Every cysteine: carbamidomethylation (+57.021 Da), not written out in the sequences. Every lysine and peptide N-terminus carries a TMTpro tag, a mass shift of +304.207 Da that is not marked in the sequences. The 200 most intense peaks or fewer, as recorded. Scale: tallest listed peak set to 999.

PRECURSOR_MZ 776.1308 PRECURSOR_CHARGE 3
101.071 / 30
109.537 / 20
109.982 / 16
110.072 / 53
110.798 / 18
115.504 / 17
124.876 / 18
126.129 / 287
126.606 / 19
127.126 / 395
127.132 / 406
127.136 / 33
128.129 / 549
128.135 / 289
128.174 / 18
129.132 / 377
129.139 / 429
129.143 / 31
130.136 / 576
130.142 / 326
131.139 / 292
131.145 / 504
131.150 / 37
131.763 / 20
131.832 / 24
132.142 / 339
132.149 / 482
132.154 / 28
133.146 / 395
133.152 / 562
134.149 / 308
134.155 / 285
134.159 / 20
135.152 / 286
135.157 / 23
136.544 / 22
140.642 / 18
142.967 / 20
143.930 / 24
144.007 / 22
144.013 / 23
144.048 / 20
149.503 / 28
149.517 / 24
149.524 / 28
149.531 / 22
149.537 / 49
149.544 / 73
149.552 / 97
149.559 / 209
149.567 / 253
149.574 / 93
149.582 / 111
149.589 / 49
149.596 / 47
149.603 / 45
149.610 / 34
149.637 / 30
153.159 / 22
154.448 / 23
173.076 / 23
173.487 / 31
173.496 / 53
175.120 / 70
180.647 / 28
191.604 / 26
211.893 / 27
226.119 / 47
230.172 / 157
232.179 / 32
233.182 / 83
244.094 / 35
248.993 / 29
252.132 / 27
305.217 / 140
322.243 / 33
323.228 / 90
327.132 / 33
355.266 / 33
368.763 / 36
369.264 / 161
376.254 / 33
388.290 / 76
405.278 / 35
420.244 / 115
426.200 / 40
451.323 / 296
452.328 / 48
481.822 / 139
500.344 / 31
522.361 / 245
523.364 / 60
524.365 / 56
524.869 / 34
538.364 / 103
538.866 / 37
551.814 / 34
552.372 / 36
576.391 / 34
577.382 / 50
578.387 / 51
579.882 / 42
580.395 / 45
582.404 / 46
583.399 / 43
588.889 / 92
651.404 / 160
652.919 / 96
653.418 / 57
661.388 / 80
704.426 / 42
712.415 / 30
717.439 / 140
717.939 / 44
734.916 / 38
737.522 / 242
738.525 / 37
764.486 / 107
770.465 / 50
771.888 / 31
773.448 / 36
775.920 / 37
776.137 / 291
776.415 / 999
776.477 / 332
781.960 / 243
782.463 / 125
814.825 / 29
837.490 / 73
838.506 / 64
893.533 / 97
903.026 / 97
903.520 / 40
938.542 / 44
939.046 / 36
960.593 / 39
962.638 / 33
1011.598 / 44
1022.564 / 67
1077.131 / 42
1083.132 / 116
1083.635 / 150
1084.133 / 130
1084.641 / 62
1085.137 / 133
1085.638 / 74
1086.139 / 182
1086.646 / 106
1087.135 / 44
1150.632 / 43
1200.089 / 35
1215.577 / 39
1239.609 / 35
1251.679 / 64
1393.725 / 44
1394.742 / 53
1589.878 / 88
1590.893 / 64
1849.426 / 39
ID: KPQLTQEELEAK
Match confidence: 0.99
Alternative assignments: none close
Formula: C85[13C]21H179N19[15N]6O31
Theoretical neutral mass: 2325.3725 Da
Matched intensity: 65%
Cleavages seen: 10 of 11
Neutral mass: 2325.371 Da
Order not shown by the fragments: P2-Q3
Identified fragments: 451.323 (y1); 522.361 (y2); 651.404 (y3); 764.486 (y4); 893.533 (y5); 1150.632 (y7); 1251.679 (y8); 1589.878 (y11); 737.522 (b1); 369.264 (b1(2+)); 962.638 (b3); 481.822 (b3(2+)); 538.364 (b4(2+)); 588.889 (b5(2+)); 652.919 (b6(2+)); 717.439 (b7(2+)); 781.960 (b8(2+)); 838.506 (b9(2+)); 903.026 (b10(2+)); 938.542 (b11(2+)); 579.882 (b5-H2O(2+)); 773.448 (b8-NH3(2+)); 770.465 (precursor-NH3(3+)); 776.137 (precursor(3+)); 101.071 (imm Q); 305.217 (intact tag); 126.129 (tag reporter); 127.126 (tag reporter); 127.132 (tag reporter); 127.136 (tag reporter); 128.129 (tag reporter); 128.135 (tag reporter); 129.132 (tag reporter); 129.139 (tag reporter); 129.143 (tag reporter); 130.136 (tag reporter); 130.142 (tag reporter); 131.139 (tag reporter); 131.145 (tag reporter); 131.150 (tag reporter); 132.142 (tag reporter); 132.149 (tag reporter); 132.154 (tag reporter); 133.146 (tag reporter); 133.152 (tag reporter); 134.149 (tag reporter); 134.155 (tag reporter); 134.159 (tag reporter); 135.152 (tag reporter); 135.157 (tag reporter); 452.328 (y1 isotope); 523.364 (y2 isotope); 538.866 (b4(2+) isotope); 653.418 (b6(2+) isotope); 717.939 (b7(2+) isotope); 738.525 (b1 isotope); 776.477 (precursor(3+) isotope); 782.463 (b8(2+) isotope); 903.520 (b10(2+) isotope); 939.046 (b11(2+) isotope); 1590.893 (y11 isotope)

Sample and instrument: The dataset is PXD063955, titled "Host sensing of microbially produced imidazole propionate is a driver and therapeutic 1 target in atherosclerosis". The sample under study is from Mus musculus. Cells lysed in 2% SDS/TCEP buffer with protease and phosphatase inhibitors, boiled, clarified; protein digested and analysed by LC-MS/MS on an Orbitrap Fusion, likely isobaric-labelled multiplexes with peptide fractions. Peptides were generated by digestion with trypsin. Spectra were acquired by HCD fragmentation; the instrument was Orbitrap Fusion.